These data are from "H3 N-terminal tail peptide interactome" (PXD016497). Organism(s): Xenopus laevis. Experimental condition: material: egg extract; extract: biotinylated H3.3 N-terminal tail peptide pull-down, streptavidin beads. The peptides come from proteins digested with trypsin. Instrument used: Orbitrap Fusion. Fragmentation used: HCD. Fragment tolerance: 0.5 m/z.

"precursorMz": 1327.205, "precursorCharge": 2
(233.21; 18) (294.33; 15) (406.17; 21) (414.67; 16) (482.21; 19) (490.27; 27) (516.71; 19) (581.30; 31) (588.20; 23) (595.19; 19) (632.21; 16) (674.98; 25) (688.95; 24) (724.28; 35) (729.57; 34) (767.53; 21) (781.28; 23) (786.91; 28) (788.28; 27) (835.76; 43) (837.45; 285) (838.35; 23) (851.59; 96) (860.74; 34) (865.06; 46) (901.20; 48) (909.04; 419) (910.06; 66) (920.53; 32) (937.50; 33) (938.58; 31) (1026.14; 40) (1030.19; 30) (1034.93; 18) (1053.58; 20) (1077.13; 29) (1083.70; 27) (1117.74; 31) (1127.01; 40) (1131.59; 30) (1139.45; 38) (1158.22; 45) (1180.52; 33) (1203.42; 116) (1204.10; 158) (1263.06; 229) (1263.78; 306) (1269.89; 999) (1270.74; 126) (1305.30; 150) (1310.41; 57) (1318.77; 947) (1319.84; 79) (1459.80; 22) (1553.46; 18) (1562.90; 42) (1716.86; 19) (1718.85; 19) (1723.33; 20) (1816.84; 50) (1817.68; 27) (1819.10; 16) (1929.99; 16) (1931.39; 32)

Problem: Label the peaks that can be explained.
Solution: 490.27: y(4); 837.45: y(7); 1083.70: y(9); 1180.52: y(10); 1562.90: y(14); 1030.19: y(19) 2+; 1269.89: y(23) 2+; 482.21: b(4); 724.28: b(6); 781.28: b(7); 937.50: b(8); 1263.78: b(12); 688.95: b(13) 2+; 851.59: b(16) 2+; 1816.84: b(17); 909.04: b(17) 2+; 1026.14: b(19) 2+; 1203.42: b(22) 2+; 920.53: b(8)-NH3; 838.35: y(7) M+1; 1817.68: b(17) M+1

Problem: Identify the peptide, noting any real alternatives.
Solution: DLPRIEGRPGATLPPMDFSILETK (high)

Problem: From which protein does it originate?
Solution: Pyruvate carboxylase (LOC108715122, A0A1L8GCZ4), residues 970 to 993.

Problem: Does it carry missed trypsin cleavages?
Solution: The number of missed sites is 1: after R4.